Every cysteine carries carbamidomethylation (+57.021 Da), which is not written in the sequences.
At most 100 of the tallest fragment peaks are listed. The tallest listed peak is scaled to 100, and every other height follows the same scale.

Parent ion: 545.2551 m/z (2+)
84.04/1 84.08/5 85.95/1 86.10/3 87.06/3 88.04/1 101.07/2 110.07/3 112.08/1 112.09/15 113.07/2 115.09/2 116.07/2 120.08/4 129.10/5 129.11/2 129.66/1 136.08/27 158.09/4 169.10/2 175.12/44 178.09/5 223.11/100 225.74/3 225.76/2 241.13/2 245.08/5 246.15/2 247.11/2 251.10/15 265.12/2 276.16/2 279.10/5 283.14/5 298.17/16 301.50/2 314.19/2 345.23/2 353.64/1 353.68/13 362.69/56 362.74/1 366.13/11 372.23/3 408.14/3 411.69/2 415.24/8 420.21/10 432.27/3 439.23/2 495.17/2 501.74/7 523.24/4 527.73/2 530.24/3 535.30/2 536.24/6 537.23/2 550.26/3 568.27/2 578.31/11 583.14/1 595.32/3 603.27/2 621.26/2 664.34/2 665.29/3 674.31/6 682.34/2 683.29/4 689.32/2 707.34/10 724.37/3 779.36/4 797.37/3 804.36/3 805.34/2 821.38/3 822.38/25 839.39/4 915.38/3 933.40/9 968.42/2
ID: SYDEYTRR (99%)
Calculated mass: 1088.4887 Da
Precursor mass error: +6.4 ppm
Bond coverage: 6 of 7
Precursor neutral mass: 1088.496 Da
Order not shown by the fragments: T6-R7
Matched peaks: 84.04 -> immonium E-H2O, 88.04 -> immonium D, 112.09 -> immonium R-NH3, 129.11 -> immonium R, 136.08 -> immonium Y, 158.09 -> y1-NH3, 175.12 -> y1, 223.11 -> a2, 245.08 -> DE internal, 247.11 -> YT-H2O internal, 251.10 -> b2, 265.12 -> YT internal, 279.10 -> YD internal, 298.17 -> y4^2+, 314.19 -> y2-NH3, 353.68 -> y5-H2O^2+, 362.69 -> y5^2+, 366.13 -> b3, 408.14 -> YDE internal, 411.69 -> y6-NH3^2+, 415.24 -> y3-NH3, 420.21 -> y6^2+, 432.27 -> y3, 495.17 -> b4, 501.74 -> y7^2+, 536.24 -> parent-H2O^2+, 550.26 -> EYTR internal, 578.31 -> y4-NH3, 595.32 -> y4, 707.34 -> y5-NH3, 724.37 -> y5, 821.38 -> y6-H2O, 822.38 -> y6-NH3, 839.39 -> y6, 915.38 -> b7

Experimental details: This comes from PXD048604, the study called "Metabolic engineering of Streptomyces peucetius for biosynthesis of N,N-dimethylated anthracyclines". The biological source of the sample is Streptomyces peucetius subsp. caesius. Peptides were generated by digestion with trypsin. The peptide ions were fragmented by HCD; the mass spectrometer was Q Exactive HF.